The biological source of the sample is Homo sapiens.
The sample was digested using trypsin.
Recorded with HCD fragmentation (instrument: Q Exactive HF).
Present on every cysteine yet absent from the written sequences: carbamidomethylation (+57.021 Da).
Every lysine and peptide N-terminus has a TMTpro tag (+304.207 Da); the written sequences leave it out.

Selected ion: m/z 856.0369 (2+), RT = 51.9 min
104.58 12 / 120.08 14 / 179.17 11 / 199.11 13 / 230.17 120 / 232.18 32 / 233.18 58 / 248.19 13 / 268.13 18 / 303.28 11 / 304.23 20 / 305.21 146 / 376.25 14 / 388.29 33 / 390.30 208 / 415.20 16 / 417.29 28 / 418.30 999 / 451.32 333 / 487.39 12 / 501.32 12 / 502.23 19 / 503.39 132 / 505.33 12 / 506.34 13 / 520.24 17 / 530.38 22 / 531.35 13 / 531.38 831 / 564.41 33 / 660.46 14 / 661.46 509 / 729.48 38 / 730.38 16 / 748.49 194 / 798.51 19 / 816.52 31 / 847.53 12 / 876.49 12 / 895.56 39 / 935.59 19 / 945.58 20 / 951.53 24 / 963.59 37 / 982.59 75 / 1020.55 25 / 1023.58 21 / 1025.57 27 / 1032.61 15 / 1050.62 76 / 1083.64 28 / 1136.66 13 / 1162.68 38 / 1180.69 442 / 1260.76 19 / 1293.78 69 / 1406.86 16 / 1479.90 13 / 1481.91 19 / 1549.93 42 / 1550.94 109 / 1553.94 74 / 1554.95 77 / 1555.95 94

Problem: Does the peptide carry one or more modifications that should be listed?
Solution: No.

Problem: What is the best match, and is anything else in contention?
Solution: LIPTSFSPLK
Probability: 99%

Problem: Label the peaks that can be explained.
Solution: 418.30 = b1+ | 531.38 = b2+ | 661.46 = y3+ | 1180.69 = y8+ | 451.32 = y1+ | 390.30 = a1+ | 748.49 = y4+ | 305.21 = whole tag | 503.39 = a2+ | 1050.62 = b7+ | 982.59 = y6+ | 1293.78 = y9+ | 895.56 = y5+ | 729.48 = b4+ | 1162.68 = y8-H2O+ | 963.59 = b6+ | 564.41 = y2+ | 816.52 = b5+ | 1083.64 = y7+ | 945.58 = b6-H2O+ | 1260.76 = b9+ | 935.59 = a6+ | 798.51 = b5-H2O+ | 520.24 = int(PTSFS) | 1032.61 = b7-H2O+ | 120.08 = Imm-F | 199.11 = int(PT)

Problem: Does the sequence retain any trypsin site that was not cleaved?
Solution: Zero.

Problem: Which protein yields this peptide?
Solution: Protein NipSnap homolog 3A (NIPSNAP3A, Q9UFN0), residues 238 to 247.

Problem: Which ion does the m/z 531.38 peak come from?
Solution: m/z 531.38 is identified as b2+, representing the first 2 residues (LI), charge 1+.

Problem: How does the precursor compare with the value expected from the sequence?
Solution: Error in ppm: +0.9 (calculated m/z 856.0361).